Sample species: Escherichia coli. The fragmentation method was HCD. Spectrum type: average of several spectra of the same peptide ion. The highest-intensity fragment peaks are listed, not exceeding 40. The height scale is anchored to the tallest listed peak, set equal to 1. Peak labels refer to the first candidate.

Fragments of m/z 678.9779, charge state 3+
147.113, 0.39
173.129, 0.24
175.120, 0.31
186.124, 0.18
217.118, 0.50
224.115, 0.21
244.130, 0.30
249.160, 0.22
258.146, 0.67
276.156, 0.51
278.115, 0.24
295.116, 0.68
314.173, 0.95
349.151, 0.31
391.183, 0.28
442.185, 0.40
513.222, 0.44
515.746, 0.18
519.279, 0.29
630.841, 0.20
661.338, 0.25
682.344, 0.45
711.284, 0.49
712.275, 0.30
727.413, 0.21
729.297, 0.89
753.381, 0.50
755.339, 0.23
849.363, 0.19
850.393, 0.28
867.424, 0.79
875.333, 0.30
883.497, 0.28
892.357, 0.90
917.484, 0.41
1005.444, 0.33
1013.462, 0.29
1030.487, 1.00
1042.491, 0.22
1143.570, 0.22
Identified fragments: [(147.113, "y1"), (276.156, "y2"), (391.183, "y3"), (519.279, "y4"), (682.344, "y5"), (753.381, "y6"), (867.424, "y7"), (1030.487, "y8"), (515.746, "y8^2"), (1143.570, "y9"), (295.116, "b2"), (442.185, "b3"), (513.222, "b4"), (729.297, "b6"), (892.357, "b7"), (1005.444, "b8"), (258.146, "y2-H2O"), (850.393, "y7-NH3"), (1013.462, "y8-NH3"), (711.284, "b6-H2O"), (712.275, "b6-NH3"), (875.333, "b7-NH3"), (244.130, "internal-KD"), (278.115, "internal-YN"), (349.151, "internal-YNA")]
Peptide matches:
1) [Carbamyl]-NHFASEYIYNAYKDEK - firm
Mods: carbamylation on the N-terminus; Bond coverage: 13 of 15; Protein match: Bifunctional aldehyde-alcohol dehydrogenase AdhE (adhE, P0A9Q7); Protein positions: 69-84; Organism: Escherichia coli